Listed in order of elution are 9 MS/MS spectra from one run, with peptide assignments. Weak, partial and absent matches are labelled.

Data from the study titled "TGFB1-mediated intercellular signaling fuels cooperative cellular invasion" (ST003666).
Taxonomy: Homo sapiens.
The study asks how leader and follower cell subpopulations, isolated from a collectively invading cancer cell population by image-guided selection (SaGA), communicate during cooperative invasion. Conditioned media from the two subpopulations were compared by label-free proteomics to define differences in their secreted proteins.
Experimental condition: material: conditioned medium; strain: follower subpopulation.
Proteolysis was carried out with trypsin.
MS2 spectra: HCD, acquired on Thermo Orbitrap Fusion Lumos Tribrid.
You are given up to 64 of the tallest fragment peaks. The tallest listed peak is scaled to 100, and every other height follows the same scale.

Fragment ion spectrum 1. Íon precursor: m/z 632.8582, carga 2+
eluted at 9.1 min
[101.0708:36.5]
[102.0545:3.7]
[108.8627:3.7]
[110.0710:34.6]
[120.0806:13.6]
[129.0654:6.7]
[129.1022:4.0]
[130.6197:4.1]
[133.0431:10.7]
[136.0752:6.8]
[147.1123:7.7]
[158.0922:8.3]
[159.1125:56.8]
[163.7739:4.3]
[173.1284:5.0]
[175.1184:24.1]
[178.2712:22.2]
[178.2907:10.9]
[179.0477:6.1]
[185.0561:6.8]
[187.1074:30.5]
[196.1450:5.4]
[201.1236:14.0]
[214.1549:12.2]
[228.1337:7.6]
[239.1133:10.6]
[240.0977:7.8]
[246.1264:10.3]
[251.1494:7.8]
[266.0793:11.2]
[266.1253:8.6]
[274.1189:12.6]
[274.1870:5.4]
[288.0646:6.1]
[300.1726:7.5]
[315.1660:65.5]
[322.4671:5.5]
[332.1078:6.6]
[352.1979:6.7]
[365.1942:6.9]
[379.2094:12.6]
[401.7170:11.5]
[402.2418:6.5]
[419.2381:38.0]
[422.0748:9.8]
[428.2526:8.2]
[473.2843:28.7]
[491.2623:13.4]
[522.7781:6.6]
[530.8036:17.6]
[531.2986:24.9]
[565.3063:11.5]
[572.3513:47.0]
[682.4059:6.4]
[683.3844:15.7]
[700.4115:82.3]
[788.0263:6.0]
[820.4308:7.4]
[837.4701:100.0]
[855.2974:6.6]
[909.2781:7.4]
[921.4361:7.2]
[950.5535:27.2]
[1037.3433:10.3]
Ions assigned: y7 at 837.4701, y6 at 700.4115, b3 at 315.1660, a2 at 159.1125, y5 at 572.3513, y7²⁺ at 419.2381, imm Q at 101.0708, imm H at 110.0710, b2 at 187.1074, y4 at 473.2843, y8 at 950.5535, y9-NH3²⁺ at 531.2986, y1 at 175.1184, y6-NH3 at 683.3844, QIH internal at 379.2094, b5 at 565.3063, HQ internal at 266.1253, y1-NH3 at 158.0922, b4 at 428.2526, IH internal at 251.1494, VQ internal at 228.1337, HQV internal at 365.1942, y3 at 402.2418, y2 at 274.1870
Ranking:
  SVQIHQVAQVR (prob. 0.99)
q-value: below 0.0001

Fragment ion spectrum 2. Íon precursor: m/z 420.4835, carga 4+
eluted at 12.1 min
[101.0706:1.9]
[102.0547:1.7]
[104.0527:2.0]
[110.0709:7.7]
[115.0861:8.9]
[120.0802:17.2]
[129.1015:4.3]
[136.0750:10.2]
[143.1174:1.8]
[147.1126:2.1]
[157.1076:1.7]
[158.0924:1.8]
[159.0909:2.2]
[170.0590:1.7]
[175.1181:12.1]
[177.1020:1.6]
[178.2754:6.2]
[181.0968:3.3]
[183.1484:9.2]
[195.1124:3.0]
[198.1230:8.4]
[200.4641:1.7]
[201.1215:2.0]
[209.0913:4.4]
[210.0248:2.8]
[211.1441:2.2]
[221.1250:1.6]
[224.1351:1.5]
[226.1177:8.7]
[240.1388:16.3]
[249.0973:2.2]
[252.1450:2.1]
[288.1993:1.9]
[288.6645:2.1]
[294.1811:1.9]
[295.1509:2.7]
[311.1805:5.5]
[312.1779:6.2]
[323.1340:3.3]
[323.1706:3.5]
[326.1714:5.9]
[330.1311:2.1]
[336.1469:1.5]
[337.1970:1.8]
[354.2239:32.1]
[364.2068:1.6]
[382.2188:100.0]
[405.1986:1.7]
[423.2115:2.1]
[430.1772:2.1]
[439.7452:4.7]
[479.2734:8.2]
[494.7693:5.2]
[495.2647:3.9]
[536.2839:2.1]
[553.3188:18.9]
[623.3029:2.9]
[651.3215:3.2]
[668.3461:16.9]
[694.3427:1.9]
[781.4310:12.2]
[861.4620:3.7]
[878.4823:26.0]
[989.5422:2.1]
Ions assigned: b4 at 382.2188, a4 at 354.2239, y7 at 878.4823, y4 at 553.3188, y5 at 668.3461, b5²⁺ at 240.1388, y6 at 781.4310, y1 at 175.1181, PL-CO internal at 183.1484, PQ internal at 226.1177, PQ-CO internal at 198.1230, b5 at 479.2734, imm H at 110.0709, y2 at 312.1779, PLD internal at 326.1714, b3 at 311.1805, y8-H2O²⁺ at 494.7693, y7²⁺ at 439.7452, y8-NH3²⁺ at 495.2647, y7-NH3 at 861.4620, PPQ internal at 323.1706, y5-NH3 at 651.3215, PP internal at 195.1124, y2-NH3 at 295.1509, PL internal at 211.1441, b6²⁺ at 288.6645, y3-NH3 at 423.2115, imm Q at 101.0706, b7²⁺ at 337.1970, y1-NH3 at 158.0924, y1-H2O at 157.1076, b4-H2O at 364.2068
Ranking:
  RPGAPPPQPLDLQHR (prob. 0.99)
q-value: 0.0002

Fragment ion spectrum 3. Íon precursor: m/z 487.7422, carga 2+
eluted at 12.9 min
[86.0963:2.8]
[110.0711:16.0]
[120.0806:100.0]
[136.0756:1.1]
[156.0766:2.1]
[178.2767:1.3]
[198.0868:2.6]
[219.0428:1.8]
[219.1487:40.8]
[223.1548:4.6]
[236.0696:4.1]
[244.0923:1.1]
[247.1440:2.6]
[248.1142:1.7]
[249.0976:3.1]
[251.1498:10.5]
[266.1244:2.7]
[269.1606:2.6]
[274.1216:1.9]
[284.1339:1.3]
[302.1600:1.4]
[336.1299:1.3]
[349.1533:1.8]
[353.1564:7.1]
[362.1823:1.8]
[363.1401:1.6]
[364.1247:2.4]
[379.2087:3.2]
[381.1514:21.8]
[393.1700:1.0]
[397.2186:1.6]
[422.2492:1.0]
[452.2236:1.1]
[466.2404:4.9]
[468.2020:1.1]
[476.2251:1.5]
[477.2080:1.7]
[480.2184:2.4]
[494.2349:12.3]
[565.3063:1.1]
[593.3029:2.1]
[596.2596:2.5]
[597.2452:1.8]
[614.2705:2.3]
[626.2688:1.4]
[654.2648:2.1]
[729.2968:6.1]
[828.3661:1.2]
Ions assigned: none
Ranking: unknown

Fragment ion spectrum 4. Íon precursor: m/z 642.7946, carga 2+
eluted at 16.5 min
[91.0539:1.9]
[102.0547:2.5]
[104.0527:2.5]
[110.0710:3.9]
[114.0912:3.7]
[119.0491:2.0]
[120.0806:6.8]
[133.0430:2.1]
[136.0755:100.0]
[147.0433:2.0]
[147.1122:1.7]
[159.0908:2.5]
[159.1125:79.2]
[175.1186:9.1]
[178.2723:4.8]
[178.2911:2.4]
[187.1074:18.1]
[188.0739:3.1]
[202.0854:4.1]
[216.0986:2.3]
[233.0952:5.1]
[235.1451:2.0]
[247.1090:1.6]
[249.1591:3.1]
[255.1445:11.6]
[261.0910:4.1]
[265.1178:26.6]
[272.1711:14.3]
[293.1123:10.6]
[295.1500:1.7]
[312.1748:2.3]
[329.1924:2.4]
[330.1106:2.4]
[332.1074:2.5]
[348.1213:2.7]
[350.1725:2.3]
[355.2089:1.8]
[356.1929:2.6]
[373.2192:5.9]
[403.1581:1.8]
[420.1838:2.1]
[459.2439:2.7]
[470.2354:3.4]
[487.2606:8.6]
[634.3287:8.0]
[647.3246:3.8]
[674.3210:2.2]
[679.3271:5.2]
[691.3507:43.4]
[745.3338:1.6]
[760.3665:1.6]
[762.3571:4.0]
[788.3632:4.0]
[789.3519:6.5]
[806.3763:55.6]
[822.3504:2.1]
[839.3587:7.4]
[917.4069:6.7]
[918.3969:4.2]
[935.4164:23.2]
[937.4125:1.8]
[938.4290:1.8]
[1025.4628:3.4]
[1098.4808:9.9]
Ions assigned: imm Y at 136.0755, a2 at 159.1125, y7 at 806.3763, y6 at 691.3507, YE-CO internal at 265.1178, y8 at 935.4164, b2 at 187.1074, y2 at 272.1711, y2-NH3 at 255.1445, YE internal at 293.1123, y9 at 1098.4808, y1 at 175.1186, y4 at 487.2606, y5 at 634.3287, imm F at 120.0806, y8-H2O at 917.4069, y7-NH3 at 789.3519, y3 at 373.2192, y8-NH3 at 918.3969, y7-H2O at 788.3632, y4-NH3 at 470.2354, y3-NH3 at 356.1929, imm E at 102.0547, b3 at 350.1725, NT internal at 216.0986, y6-NH3 at 674.3210, GFNT internal at 420.1838, y3-H2O at 355.2089
Ranking:
  SVYEN[+0.9840]GFNTPR (prob. 0.99)
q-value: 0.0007

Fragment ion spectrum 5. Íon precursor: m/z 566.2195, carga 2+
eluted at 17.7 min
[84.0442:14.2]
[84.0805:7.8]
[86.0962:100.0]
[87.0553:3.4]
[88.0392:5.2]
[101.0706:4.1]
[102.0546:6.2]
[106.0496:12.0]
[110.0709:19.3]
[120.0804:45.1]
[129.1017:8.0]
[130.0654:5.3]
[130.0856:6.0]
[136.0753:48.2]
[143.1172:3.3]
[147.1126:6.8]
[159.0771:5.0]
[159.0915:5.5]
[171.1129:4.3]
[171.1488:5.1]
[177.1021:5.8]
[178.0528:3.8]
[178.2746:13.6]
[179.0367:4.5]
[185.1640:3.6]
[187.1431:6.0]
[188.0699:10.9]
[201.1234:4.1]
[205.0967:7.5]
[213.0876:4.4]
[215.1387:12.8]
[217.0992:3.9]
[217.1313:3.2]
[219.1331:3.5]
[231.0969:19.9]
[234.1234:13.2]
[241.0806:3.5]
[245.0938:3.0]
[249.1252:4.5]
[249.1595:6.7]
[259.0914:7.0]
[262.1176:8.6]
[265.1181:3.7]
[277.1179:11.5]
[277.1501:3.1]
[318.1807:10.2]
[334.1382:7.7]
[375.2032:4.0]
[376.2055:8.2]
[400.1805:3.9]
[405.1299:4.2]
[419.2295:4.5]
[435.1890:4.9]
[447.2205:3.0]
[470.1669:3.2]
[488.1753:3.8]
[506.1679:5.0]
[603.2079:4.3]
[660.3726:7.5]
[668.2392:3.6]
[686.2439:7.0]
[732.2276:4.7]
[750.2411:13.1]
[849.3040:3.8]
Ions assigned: imm L/I at 86.0962, imm Y at 136.0753, imm E-H2O at 84.0442, b6 at 750.2411, y1 at 106.0496, b6-CH4SO at 686.2439, imm E at 102.0546, y1-H2O at 88.0392, b4 at 506.1679, b6-H2O at 732.2276, PC[+57.0215]TED internal at 603.2079, b3 at 405.1299, y2-H2O at 201.1234, a2 at 217.0992, b7-CH4SO at 849.3040, y2 at 219.1331, b2 at 245.0938
Ranking:
  M[+15.9949]PC[+57.0215]TEDYLS (prob. 0.75)
  other (prob. 0.25)

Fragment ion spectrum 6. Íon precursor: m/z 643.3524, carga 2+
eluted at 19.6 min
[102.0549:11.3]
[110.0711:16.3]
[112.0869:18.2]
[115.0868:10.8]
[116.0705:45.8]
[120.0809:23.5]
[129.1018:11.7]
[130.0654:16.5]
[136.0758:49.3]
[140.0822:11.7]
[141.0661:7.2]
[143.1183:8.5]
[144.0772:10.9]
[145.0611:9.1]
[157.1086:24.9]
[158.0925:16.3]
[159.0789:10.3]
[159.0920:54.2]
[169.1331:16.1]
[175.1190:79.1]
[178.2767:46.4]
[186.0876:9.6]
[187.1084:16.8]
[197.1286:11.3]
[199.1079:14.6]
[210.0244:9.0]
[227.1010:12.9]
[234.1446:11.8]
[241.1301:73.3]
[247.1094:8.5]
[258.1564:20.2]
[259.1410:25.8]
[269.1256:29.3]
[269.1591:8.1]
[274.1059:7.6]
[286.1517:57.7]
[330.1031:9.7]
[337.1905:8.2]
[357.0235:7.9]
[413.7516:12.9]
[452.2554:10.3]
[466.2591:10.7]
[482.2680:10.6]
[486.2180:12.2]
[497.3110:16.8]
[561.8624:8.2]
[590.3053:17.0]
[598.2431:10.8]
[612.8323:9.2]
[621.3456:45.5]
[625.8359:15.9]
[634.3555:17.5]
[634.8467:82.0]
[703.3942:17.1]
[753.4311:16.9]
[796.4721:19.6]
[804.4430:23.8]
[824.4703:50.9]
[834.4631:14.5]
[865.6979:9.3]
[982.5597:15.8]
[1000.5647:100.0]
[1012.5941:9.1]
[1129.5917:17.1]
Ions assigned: y9 at 1000.5647, parent-NH3²⁺ at 634.8467, y1 at 175.1190, b2 at 286.1517, imm W at 159.0920, b8 at 824.4703, b2-NH3 at 269.1256, y2-NH3 at 259.1410, y1-H2O at 157.1086, y7 at 804.4430, a2 at 258.1564, a8 at 796.4721, imm R-NH3 at 112.0869, parent-H2O²⁺ at 634.3555, y10 at 1129.5917, y6 at 703.3942, y5 at 590.3053, b7 at 753.4311, y1-NH3 at 158.0925, PV-CO internal at 169.1331, y9-H2O at 982.5597, EP-CO internal at 199.1079, EP internal at 227.1010, PV internal at 197.1286, imm E at 102.0549, b4 at 482.2680, y8²⁺ at 452.2554
Ranking:
  REPVTLGAWTR (prob. 0.99)
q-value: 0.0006

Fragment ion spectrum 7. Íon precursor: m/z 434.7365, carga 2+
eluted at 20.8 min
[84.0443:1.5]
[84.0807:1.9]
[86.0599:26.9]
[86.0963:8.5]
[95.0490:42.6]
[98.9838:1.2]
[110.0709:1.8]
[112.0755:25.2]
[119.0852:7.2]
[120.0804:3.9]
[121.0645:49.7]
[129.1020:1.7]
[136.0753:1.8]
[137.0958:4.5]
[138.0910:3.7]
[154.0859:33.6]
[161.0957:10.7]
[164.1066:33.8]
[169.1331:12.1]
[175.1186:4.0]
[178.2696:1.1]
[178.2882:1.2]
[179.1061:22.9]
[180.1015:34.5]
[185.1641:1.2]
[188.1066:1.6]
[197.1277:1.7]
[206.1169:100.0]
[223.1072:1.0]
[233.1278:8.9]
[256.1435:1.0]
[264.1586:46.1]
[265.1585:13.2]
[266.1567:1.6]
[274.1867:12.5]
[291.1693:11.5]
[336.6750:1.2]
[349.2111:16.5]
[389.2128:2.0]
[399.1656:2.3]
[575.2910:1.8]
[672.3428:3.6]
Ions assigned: y2 at 274.1867, a2 at 169.1331, y1 at 175.1186, y5 at 672.3428, y3 at 389.2128, y4 at 575.2910, b2 at 197.1277, y5²⁺ at 336.6750
Ranking:
  PVPWDVR (prob. 0.75)
  other (prob. 0.25)

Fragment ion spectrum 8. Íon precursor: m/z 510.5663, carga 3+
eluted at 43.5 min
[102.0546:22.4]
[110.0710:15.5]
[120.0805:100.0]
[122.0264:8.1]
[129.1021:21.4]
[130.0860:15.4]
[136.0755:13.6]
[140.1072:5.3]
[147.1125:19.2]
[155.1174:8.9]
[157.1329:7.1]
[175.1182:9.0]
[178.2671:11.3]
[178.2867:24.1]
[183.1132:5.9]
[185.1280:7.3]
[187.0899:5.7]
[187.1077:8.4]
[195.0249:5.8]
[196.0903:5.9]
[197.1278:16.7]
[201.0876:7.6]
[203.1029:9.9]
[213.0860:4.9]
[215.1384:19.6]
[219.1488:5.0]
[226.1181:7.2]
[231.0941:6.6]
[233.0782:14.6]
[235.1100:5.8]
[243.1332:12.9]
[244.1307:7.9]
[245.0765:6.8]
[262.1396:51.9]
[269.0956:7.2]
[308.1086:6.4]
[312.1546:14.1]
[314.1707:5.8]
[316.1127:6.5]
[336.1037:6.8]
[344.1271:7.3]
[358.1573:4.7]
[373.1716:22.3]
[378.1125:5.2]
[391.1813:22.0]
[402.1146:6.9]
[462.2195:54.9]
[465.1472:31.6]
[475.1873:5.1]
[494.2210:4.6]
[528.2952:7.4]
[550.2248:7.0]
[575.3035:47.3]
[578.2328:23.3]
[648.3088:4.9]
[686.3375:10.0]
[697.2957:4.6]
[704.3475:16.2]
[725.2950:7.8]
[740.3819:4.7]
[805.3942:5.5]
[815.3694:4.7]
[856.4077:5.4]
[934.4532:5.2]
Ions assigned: imm F at 120.0805, y4 at 462.2195, y2 at 262.1396, y5 at 575.3035, b3 at 465.1472, b4 at 578.2328, imm E at 102.0546, y3-H2O at 373.1716, y3 at 391.1813, y1-H2O at 129.1021, LE-CO internal at 215.1384, y1 at 147.1125, y6 at 704.3475, y1-NH3 at 130.0860, LE internal at 243.1332, y6-H2O at 686.3375, y2-H2O at 244.1307, b5 at 725.2950, AE internal at 201.0876, LA internal at 185.1280, LA-CO internal at 157.1329, ED internal at 245.0765, b2 at 336.1037, AED internal at 316.1127, a2 at 308.1086, a1 at 195.0249, ELA internal at 314.1707, y3-H2O²⁺ at 187.0899, y7 at 805.3942, y8-H2O at 934.4532
Ranking:
  C[+119.0041]LELFTELAEDK (prob. 0.85)
  other (prob. 0.15)
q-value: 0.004

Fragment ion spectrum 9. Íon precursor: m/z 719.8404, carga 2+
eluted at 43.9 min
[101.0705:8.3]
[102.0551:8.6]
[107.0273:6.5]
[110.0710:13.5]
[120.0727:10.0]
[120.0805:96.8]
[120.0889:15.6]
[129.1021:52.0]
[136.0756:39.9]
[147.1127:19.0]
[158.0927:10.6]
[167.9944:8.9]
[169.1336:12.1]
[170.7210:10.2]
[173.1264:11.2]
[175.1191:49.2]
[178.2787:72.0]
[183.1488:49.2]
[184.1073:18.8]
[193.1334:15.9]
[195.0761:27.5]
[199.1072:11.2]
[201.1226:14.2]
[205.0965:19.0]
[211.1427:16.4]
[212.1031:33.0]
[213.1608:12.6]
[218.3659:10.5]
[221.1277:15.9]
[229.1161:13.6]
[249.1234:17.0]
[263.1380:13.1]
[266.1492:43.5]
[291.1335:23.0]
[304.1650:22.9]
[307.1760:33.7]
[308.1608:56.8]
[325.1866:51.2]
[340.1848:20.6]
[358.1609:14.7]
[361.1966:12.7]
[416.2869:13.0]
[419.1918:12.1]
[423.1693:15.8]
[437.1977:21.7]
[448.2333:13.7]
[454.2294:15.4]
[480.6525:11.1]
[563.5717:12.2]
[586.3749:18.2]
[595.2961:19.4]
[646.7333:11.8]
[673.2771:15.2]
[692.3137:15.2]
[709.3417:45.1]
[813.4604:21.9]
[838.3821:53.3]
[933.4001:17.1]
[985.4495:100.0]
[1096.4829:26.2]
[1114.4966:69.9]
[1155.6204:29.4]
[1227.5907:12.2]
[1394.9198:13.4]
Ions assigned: y7 at 985.4495, imm F at 120.0805, y8 at 1114.4966, b3-NH3 at 308.1608, y6 at 838.3821, b3 at 325.1866, y1 at 175.1191, PL-CO internal at 183.1488, y5 at 709.3417, b3-H2O at 307.1760, b2 at 212.1031, b2-NH3 at 195.0761, y8-H2O at 1096.4829, b4-NH3 at 437.1977, PLE internal at 340.1848, y4 at 595.2961, a2 at 184.1073, PL internal at 211.1427, b4 at 454.2294, y5-NH3 at 692.3137, y3 at 448.2333, y2 at 361.1966, y9 at 1227.5907, y1-NH3 at 158.0927, imm E at 102.0551
Ranking:
  NPLEFENFSWR (prob. 0.99)
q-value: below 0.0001